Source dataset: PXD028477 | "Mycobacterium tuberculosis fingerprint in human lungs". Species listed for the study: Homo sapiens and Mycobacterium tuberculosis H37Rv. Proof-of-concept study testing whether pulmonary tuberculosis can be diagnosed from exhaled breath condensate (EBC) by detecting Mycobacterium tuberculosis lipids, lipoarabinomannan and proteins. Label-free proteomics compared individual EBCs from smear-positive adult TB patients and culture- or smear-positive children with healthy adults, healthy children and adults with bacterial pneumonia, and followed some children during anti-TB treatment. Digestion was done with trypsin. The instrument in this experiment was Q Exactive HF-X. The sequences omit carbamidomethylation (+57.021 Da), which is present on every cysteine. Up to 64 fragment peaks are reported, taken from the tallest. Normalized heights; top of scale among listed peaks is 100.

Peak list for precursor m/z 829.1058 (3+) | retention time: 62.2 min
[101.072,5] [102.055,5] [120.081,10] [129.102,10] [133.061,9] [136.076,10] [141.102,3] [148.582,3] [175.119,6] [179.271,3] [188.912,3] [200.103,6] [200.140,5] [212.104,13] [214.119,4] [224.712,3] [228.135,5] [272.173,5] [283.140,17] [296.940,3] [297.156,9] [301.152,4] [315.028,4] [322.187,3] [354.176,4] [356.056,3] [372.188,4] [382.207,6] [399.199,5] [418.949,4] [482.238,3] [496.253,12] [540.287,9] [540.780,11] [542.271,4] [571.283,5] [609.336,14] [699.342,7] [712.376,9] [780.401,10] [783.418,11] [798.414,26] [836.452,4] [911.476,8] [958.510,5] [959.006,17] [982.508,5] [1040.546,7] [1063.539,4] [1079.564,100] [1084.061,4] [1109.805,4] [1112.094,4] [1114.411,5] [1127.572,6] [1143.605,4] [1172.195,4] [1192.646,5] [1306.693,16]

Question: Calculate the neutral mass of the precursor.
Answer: 2484.296 Da. Working: subtract the proton mass 1.00728 from the m/z, then multiply by 3.

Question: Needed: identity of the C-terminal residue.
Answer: Arginine [R].

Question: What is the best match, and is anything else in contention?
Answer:
  TAGAAQAAGVPNAVNLPAQAGLGYFR [firm, 99%]

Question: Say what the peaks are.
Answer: 1079.56 (y10); 798.41 (b10); 283.14 (b4-H2O); 1306.69 (y12); 609.34 (int. PNAVNL); 212.10 (b3-H2O); 496.25 (int. PNAVN); 783.42 (y7); 120.08 (immonium F); 136.08 (immonium Y); 780.40 (b10-H2O); 540.29 (y10^2); 297.16 (int. PAQ); 712.38 (y6); 911.48 (y8); 699.34 (b9); 200.10 (int. AQ); 382.21 (int. VPNA); 175.12 (y1); 399.20 (int. NAVN); 571.28 (b7); 982.51 (y9); 1192.65 (y11); 101.07 (immonium Q); 228.14 (int. NL); 200.14 (int. NL-CO); 542.27 (y4); 372.19 (b5); 214.12 (int. VN); 354.18 (b5-H2O); 301.15 (b4); 482.24 (b6-H2O); 322.19 (y2)

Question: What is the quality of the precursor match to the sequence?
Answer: The deviation from the calculated m/z of 829.1031 is +3.3 ppm.

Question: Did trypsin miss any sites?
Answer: Missed sites: 0.